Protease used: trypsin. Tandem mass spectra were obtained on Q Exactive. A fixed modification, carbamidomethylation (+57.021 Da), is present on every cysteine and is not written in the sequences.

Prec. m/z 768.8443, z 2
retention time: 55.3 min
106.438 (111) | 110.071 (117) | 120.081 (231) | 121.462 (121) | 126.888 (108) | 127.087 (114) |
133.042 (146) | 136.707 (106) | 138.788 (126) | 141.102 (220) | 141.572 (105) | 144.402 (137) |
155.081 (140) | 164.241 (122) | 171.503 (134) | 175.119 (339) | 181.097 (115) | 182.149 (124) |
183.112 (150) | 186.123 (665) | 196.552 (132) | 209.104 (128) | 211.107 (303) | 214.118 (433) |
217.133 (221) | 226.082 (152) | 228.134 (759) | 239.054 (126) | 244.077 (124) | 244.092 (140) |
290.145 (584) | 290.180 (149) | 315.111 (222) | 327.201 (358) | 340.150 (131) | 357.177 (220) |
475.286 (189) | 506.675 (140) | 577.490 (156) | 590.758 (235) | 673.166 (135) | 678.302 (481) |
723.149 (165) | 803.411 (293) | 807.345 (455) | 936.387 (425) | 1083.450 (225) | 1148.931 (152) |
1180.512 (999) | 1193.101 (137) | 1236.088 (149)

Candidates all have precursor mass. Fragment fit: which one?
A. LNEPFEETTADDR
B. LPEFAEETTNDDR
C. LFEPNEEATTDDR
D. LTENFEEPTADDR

LNEPFEETTADDR, candidate A.

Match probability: 0.99
Ion assignments: 120.081 (imm F) | 175.119 (y1) | 211.107 (b2-NH3) | 226.082 (internal NE-H2O) | 228.134 (b2) | 244.092 (internal NE) | 290.145 (y2) | 340.150 (b3-NH3) | 357.177 (b3) | 590.758 (y10²⁺) | 678.302 (y6) | 807.345 (y7) | 936.387 (y8) | 1083.450 (y9) | 1180.512 (y10)